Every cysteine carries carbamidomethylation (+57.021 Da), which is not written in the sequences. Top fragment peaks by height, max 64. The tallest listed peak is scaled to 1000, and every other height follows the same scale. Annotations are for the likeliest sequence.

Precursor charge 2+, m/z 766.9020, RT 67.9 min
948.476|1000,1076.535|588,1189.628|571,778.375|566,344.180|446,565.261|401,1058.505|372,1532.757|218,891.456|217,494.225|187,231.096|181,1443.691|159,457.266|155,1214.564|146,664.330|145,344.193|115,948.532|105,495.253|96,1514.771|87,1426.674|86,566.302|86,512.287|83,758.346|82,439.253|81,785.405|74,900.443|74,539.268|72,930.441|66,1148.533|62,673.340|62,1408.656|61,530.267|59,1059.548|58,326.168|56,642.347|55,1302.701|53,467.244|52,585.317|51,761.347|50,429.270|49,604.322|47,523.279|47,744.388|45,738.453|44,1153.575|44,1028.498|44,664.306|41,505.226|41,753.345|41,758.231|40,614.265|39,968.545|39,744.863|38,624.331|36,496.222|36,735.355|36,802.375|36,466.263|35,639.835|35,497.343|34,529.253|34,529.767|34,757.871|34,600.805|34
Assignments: 948.48 y(9), 1076.54 y(10), 1189.63 y(11), 778.38 y(7), 344.18 b(3), 565.26 y(5), 891.46 y(8), 494.23 y(4), 231.10 b(2), 457.27 b(4), 664.33 y(6), 439.25 b(4)-H2O, 326.17 b(3)-H2O, 642.35 b(6), 1302.70 y(12), 585.32 b(5), 761.35 y(7)-NH3, 429.27 a(4), 624.33 b(6)-H2O, 529.77 y(10)-H2O++
Best candidate: TELLQGINVASMEK, 99%
Precursor mass error: -1.4 ppm; Share of listed intensity explained: 61%; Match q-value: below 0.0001; Protein match: Serpin peptidase inhibitor, clade A (Alpha-1 antiproteinase, antitrypsin), member 10a (serpina10a, A0A6P6RMB7)

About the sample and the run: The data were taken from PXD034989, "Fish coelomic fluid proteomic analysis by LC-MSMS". Proteins were proteolysed with trypsin. Note that the instrument was timsTOF Pro.